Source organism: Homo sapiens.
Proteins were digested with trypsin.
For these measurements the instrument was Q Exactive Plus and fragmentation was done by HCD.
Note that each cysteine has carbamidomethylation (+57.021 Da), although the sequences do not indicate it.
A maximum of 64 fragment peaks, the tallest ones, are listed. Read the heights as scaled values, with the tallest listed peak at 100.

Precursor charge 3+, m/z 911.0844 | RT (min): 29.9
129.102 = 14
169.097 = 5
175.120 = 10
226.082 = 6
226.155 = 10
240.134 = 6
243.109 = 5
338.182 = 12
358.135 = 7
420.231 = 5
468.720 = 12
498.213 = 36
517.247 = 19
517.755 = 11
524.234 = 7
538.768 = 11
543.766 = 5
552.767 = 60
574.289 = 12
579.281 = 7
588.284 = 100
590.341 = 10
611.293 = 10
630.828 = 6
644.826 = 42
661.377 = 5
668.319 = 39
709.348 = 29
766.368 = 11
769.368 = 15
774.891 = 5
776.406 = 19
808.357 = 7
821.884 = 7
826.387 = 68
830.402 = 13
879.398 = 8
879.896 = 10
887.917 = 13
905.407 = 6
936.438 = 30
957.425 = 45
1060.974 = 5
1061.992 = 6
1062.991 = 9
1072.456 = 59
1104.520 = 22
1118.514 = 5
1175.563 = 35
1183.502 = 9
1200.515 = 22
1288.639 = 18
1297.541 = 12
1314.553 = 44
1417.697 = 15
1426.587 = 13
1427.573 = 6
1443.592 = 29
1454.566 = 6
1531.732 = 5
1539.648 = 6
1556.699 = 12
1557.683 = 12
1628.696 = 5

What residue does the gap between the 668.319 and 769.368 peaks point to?
Taking the difference yields 101.049, in agreement with threonine (T), residue mass 101.048.

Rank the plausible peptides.
KPGHGIADCPAALENQDMGTGICYR - very strong

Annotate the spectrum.
int. PA at 169.097 | y1 at 175.120 | b2 at 226.155 | int. PAA at 240.134 | int. NQ at 243.109 | y2 at 338.182 | int. NQD at 358.135 | b4 at 420.231 | b9++ at 468.720 | y3 at 498.213 | b10++ at 517.247 | b11-H2O++ at 543.766 | b11++ at 552.767 | b12-H2O++ at 579.281 | b12++ at 588.284 | b6 at 590.341 | y4 at 611.293 | b13++ at 644.826 | b7 at 661.377 | y5 at 668.319 | b14++ at 709.348 | b15++ at 766.368 | y6 at 769.368 | b8 at 776.406 | b16-NH3++ at 821.884 | y7 at 826.387 | b16++ at 830.402 | b17-NH3++ at 879.398 | b17-NH3++ isotope at 879.896 | b17++ at 887.917 | parent-NH3+++ at 905.407 | b9 at 936.438 | y8 at 957.425 | b21++ at 1060.974 | y9 at 1072.456 | b11 at 1104.520 | b12 at 1175.563 | y10 at 1200.515 | b13 at 1288.639 | y11-NH3 at 1297.541 | y11 at 1314.553 | b14 at 1417.697 | y12-NH3 at 1426.587 | y12 at 1443.592 | b15 at 1531.732 | y13-NH3 at 1539.648 | y13 at 1556.699